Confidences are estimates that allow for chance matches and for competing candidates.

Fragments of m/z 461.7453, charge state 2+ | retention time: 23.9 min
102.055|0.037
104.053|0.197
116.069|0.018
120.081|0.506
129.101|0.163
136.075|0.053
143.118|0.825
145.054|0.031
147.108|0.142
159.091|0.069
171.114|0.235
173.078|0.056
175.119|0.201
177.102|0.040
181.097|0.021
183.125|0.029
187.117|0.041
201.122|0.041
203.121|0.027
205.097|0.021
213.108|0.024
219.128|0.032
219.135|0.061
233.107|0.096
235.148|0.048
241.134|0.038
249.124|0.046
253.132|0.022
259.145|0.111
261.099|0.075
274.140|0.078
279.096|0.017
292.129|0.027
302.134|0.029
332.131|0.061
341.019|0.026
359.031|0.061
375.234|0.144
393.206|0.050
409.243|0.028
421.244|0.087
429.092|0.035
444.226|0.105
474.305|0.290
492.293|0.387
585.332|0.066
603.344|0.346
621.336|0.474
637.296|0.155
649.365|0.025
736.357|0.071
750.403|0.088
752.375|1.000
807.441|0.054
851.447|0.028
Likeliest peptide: AVMEAFVR - near certain, 99%
Chemical formula: C41H67N11O11S
Calculated mass: 921.4742 Da
Cleavages seen: 5 of 7
Marked peaks: y6 = 752.375, a2 = 143.118, imm. F = 120.081, y5 = 621.336, y4 = 492.293, b2 = 171.114, y1 = 175.119, imm. M = 104.053, imm. E = 102.055, y7 = 851.447

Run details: The peptides come from proteins digested with trypsin.